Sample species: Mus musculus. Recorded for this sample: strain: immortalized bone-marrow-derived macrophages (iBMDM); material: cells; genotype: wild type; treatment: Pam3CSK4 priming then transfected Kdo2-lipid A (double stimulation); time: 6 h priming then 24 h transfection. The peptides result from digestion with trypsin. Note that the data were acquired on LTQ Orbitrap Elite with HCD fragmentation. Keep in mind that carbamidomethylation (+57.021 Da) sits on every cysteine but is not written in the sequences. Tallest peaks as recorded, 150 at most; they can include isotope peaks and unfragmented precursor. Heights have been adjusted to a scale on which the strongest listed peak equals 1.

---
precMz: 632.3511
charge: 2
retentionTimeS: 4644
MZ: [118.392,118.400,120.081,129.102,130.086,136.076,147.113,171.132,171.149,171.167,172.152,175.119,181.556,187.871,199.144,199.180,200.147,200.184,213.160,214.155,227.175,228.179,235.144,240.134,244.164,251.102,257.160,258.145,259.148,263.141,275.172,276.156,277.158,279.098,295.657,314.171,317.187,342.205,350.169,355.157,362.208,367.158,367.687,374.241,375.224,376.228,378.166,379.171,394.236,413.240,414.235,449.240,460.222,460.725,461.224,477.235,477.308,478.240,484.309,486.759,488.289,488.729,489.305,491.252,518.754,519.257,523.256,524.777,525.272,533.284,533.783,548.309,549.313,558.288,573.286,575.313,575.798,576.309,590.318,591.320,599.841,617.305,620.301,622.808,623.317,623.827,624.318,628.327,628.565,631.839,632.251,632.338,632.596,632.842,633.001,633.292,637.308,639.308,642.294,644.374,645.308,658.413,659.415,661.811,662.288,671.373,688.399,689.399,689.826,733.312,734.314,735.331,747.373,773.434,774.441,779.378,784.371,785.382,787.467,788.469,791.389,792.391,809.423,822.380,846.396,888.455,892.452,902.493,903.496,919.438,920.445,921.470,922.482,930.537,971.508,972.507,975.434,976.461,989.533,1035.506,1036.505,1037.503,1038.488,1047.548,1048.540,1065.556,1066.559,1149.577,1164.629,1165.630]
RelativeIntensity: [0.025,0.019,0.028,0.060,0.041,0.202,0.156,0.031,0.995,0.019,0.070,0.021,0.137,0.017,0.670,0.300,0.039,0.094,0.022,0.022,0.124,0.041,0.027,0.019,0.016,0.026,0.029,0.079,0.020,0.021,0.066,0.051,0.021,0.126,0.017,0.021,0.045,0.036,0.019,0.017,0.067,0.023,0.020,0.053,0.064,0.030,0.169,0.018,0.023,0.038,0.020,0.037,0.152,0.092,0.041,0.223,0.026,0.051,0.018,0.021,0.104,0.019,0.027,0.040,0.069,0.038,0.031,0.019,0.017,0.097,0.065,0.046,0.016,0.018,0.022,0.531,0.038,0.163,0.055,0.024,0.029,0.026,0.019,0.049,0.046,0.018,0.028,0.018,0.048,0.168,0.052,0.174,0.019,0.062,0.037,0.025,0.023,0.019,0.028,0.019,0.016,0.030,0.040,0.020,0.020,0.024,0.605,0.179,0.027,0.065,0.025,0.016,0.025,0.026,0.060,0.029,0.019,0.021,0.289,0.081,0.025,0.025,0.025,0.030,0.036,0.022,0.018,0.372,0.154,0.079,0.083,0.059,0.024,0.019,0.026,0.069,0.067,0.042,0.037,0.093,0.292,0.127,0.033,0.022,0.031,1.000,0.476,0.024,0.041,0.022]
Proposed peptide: VVYDVLSNVQK (99%)
Molecular formula: C57H94N14O18 | Precursor mass error: +0.5 ppm | Bonds covered: 10 of 10 | Stretches of unproven order: none
Peak labels: y1-H2O at 129.102 | y1-NH3 at 130.086 | Imm-Y at 136.076 | y1 at 147.113 | a2 at 171.149 | a2 isotope at 172.152 | b2 at 199.144 | b2 isotope at 200.147 | int VL at 213.160 | int VY-CO at 235.144 | int YD-CO at 251.102 | y2-H2O at 257.160 | y2-NH3 at 258.145 | y2-NH3 isotope at 259.148 | int VY at 263.141 | y2 at 275.172 | int YD at 279.098 | b3 at 362.208 | y3 at 374.241 | int VYD at 378.166 | int VYD isotope at 379.171 | y7++ at 394.236 | int VLSN at 414.235 | a4 at 449.240 | b4 at 477.235 | b4 isotope at 478.240 | y4 at 488.289 | int YDVL at 491.252 | y9++ at 533.284 | y9++ isotope at 533.783 | a5 at 548.309 | a5 isotope at 549.313 | b5-H2O at 558.288 | y5 at 575.313 | b5 at 576.309 | b6-H2O at 671.373 | y6 at 688.399 | y6 isotope at 689.399 | y7 at 787.467 | y7 isotope at 788.469 | y8 at 902.493 | y8 isotope at 903.496 | b9-H2O at 971.508 | b9-NH3 at 972.507 | b9 at 989.533 | y9-H2O at 1047.548 | y9-NH3 at 1048.540 | y9 at 1065.556 | y9 isotope at 1066.559 | y10 at 1164.629 | y10 isotope at 1165.630